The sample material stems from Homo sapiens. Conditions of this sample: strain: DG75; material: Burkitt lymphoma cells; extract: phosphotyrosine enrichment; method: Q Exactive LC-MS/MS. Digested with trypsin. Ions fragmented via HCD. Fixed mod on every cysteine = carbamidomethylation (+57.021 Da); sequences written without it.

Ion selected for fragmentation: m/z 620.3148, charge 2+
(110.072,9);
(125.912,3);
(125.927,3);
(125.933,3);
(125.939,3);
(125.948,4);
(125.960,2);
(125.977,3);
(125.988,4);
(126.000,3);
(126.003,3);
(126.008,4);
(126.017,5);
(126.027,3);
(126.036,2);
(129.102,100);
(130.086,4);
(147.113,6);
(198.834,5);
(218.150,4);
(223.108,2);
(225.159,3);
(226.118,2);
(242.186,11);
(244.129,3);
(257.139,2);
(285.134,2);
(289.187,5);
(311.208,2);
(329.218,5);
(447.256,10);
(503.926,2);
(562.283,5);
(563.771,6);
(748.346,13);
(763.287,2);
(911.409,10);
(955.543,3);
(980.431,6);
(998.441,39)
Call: LKSYGEDGTAAK
How sure: firm, 99%
PTMs: none
Chemical formula: C53H86N14O20
Cleavages seen: 9 of 11
Protein's organism: Homo sapiens
Order taken from the database: G5-E6, G8-T9
Peak assignments: y1-H2O = 129.102, y10 = 998.441, y8 = 748.346, b2 = 242.186, y9 = 911.409, y5 = 447.256, y1 = 147.113, y11^2+ = 563.771, y10-H2O = 980.431, y3 = 289.187, y6 = 562.283, b3 = 329.218, y1-NH3 = 130.086, y2 = 218.150, int(TAA) = 244.129, b2-NH3 = 225.159, b3-H2O = 311.208, int(TAA-H2O) = 226.118